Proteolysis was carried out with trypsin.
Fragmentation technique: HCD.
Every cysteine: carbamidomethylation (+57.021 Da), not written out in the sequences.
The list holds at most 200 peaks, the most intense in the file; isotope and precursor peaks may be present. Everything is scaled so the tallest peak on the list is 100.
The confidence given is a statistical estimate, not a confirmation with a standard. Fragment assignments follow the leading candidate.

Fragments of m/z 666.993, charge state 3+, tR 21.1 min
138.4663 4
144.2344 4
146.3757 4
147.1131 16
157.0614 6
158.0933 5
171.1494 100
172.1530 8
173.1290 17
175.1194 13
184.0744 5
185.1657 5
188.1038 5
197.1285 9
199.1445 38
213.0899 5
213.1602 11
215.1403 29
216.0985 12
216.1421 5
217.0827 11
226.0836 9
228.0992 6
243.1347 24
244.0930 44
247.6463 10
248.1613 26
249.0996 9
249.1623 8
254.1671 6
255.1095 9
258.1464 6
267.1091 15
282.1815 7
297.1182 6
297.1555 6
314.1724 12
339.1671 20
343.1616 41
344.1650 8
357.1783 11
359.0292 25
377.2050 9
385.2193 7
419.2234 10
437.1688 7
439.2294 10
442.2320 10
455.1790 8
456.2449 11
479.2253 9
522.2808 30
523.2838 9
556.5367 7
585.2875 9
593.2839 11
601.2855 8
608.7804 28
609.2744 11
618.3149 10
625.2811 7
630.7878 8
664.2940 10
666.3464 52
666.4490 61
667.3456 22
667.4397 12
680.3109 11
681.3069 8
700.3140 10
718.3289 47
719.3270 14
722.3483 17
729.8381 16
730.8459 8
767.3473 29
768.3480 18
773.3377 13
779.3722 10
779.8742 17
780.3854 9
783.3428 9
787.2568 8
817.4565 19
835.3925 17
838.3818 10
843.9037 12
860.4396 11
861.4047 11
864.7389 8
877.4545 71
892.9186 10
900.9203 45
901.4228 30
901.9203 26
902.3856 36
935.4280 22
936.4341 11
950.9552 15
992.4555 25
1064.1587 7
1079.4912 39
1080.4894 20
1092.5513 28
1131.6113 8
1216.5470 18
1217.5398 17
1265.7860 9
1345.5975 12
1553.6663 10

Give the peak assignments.
ion	m/z
y1	147.1131
y2	248.1613
y3	377.2050
y5	593.2839
y6	680.3109
y7	767.3473
y8	838.3818
y9	935.4280
y10	992.4555
y11	1079.4912
y12	1216.5470
y12^2	608.7804
y13	1345.5975
y14^2	729.8381
y15^2	779.3722
y17^2	900.9203
b2	199.1445
b3	314.1724
b4	442.2320
y13-H2O^2	664.2940
a2	171.1494
int VDQ	343.1616
int DQVI	456.2449
a2 13C	172.1530
y2 13C	249.1623
int VDQ 13C	344.1650
y7 13C	768.3480
y15^2 13C	779.8742
y17^2 13C	901.4228
y17^2 13C2	901.9203
y9 13C	936.4341
y11 13C	1080.4894
y12 13C	1217.5398

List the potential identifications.
VVDQVIEHSGPASSSEETK [99%]

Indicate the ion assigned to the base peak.
m/z 171.1494 = a2; the first 2 residues (VV), charge 1+, minus CO.

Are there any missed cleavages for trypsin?
No missed cleavages.

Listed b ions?
b2, b3 and b4.